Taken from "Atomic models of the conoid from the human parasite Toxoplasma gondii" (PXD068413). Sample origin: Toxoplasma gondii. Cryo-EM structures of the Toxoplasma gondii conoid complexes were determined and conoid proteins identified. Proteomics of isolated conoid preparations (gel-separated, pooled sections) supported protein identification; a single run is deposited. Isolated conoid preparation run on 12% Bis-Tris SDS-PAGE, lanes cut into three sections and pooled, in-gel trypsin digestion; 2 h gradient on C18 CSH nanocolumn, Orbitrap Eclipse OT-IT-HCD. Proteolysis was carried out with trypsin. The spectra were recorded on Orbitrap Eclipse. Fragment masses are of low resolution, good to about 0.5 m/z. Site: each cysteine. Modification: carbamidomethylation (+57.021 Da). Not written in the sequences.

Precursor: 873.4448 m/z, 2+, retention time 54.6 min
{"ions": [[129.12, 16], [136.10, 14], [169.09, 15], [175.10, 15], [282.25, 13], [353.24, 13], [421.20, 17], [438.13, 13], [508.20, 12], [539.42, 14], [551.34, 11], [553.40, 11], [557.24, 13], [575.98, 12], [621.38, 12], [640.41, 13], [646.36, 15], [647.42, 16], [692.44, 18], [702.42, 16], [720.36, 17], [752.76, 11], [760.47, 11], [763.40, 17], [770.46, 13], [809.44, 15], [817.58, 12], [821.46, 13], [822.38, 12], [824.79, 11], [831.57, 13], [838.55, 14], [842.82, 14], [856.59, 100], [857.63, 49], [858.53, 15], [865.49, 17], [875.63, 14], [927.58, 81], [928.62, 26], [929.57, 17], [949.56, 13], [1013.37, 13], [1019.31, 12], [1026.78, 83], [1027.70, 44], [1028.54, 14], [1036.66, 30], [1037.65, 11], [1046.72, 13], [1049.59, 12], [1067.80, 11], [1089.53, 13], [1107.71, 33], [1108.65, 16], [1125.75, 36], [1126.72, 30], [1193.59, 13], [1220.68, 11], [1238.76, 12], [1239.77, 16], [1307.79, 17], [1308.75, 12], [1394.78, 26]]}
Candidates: {"TGM[Oxidation]DSLVVAPISQANAR": "near certain"}
Modified residues: oxidation on M3
Formula: C72H124N22O26S
Mass error: -1.6 ppm
Explained intensity: 52%
Bonds covered: 8 of 16
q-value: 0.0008
From protein: RNA helicase (TGME49_312280, A0A125YKC6)
Protein's organism: Toxoplasma gondii
Annotated peaks: y1 = 175.10; y6 = 646.36; y8 = 856.59; y9 = 927.58; y10 = 1026.78; y11 = 1125.75; y12 = 1238.76; b4 = 421.20; b5 = 508.20; b6 = 621.38; b7 = 720.36; y8-H2O = 838.55; y11-H2O = 1107.71; y13-H2O = 1307.79; b7-H2O = 702.42; a7 = 692.44; y8 isotope = 857.63; y9 isotope = 928.62; y10 isotope = 1027.70; y11 isotope = 1126.72; y13-H2O isotope = 1308.75